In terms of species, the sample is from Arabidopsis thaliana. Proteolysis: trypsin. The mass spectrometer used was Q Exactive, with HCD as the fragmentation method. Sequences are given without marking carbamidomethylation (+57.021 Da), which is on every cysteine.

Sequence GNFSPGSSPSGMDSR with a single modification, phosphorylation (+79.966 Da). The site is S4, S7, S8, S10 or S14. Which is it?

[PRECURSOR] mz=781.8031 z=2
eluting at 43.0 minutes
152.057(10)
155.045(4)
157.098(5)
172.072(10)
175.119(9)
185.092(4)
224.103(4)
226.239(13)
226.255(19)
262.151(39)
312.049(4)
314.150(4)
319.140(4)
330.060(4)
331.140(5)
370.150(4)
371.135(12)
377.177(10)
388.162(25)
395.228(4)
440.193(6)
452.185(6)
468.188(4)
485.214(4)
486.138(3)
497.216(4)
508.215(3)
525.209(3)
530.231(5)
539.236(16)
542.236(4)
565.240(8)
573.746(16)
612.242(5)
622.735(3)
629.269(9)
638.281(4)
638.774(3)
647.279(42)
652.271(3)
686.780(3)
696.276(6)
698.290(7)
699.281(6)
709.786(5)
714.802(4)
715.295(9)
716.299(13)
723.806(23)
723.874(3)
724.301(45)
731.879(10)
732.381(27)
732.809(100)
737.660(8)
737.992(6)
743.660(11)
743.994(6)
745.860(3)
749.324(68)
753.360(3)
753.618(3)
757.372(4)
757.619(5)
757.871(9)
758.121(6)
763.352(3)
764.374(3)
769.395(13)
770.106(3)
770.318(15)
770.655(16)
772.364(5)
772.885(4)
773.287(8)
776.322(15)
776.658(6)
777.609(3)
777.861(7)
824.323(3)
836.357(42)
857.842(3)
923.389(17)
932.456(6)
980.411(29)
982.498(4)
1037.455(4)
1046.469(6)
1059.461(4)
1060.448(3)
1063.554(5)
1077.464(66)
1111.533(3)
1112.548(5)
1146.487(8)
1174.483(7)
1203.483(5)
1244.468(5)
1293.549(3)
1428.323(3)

For y9+ at 923.389, y10+ at 980.411 and y11+ at 1077.464, S4 gives a match and placement on S7 gives none. y8+ at 836.357, y10+ at 980.411 and y11+ at 1077.464 can be matched with the modification on S4, but not with it on S8. When tested against y7+ at 749.324, y8+ at 836.357 and y11+ at 1077.464, the placement at S4 holds and the placement at S10 does not. S4 bears the modification, and the peptide is GNFS[+79.9663]PGSSPSGMDSR.

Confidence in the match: very strong, 99%
Marked peaks: 155.045 (b2-NH3+), 157.098 (internal-SP-CO), 172.072 (b2+), 175.119 (y1+), 185.092 (internal-SP), 262.151 (y2+), 319.140 (b3+), 377.177 (y3+), 388.162 (b4-H3PO4+), 485.214 (b5-H3PO4+), 486.138 (b4+), 508.215 (y4+), 530.231 (y11-H2O++), 539.236 (y11++), 542.236 (b6-H3PO4+), 565.240 (y5+), 573.746 (y12-H3PO4++), 622.735 (y12++), 629.269 (b7-H3PO4+), 647.279 (y13-H3PO4++), 652.271 (y6+), 696.276 (y13++), 716.299 (b8-H3PO4+), 732.809 (p-H3PO4++), 749.324 (y7+), 773.287 (p-NH3++), 836.357 (y8+), 923.389 (y9+), 980.411 (y10+), 1059.461 (y11-H2O+), 1077.464 (y11+), 1146.487 (y12-H3PO4+), 1203.483 (b13-H3PO4+), 1244.468 (y12+), 1293.549 (y13-H3PO4+)